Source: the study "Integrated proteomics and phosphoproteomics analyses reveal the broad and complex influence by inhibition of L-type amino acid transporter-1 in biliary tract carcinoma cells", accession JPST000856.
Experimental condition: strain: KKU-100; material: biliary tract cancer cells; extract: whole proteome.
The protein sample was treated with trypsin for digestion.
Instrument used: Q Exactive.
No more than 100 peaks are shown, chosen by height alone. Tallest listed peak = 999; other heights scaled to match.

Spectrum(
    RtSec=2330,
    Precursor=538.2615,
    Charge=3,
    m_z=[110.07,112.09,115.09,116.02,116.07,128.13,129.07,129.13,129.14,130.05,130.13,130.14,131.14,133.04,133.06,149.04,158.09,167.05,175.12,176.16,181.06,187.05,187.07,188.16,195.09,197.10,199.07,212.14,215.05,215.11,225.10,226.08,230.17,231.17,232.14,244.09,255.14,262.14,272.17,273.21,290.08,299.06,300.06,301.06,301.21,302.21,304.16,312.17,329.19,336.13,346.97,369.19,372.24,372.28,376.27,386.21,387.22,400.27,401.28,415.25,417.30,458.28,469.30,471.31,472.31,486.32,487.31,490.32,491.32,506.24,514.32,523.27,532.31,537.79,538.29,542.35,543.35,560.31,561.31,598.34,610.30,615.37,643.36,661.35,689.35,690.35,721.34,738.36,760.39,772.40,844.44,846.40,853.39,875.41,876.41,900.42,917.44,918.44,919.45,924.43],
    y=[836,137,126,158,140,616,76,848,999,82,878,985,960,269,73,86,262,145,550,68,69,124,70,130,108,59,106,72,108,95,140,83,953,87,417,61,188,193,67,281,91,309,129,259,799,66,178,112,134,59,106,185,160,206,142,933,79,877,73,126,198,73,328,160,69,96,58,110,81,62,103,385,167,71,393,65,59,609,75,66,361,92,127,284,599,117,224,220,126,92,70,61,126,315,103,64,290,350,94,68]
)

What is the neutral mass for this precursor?
1611.763 Da, calculated as (m/z − 1.00728) × 3.

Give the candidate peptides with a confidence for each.
(tmt)-AVC(cam)EADQSHGGPR (0.99)

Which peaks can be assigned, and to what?
175.12: y1, 272.17: y2, 329.19: y3, 386.21: y4, 523.27: y5, 262.14: y5++, 610.30: y6, 738.36: y7, 853.39: y8, 924.43: y9, 301.21: b1, 400.27: b2, 560.31: b3, 689.35: b4, 760.39: b5, 875.41: b6, 158.09: y1-NH3, 255.14: y2-NH3, 312.17: y3-NH3, 369.19: y4-NH3, 506.24: y5-NH3, 721.34: y7-NH3, 273.21: a1, 372.28: a2, 532.31: a3, 661.35: a4, 187.07: internal-AD, 195.09: internal-HG, 197.10: internal-SH-CO, 225.10: internal-SH, 244.09: internal-DQ, 290.08: internal-C(cam)E, 110.07: immonium H, 112.09: immonium R-NH3, 133.04: immonium C(cam), 230.17: whole tag, 128.13: reporter, 129.13: reporter, 129.14: reporter, 130.13: reporter, 130.14: reporter, 131.14: reporter, 231.17: whole tag isotope, 302.21: b1 isotope, 387.22: y4 isotope, 401.28: b2 isotope, 561.31: b3 isotope, 690.35: b4 isotope, 876.41: b6 isotope

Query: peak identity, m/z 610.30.
The annotation at m/z 610.30 is y6, which stands for the last 6 residues (SHGGPR), charge 1+.

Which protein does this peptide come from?
TRAF-type zinc finger domain-containing protein 1 (TRAFD1, O14545), residues 265 to 277.

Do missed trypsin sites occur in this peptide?
No missed cleavages.

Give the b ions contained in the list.
b1, b2, b3, b4, b5 and b6.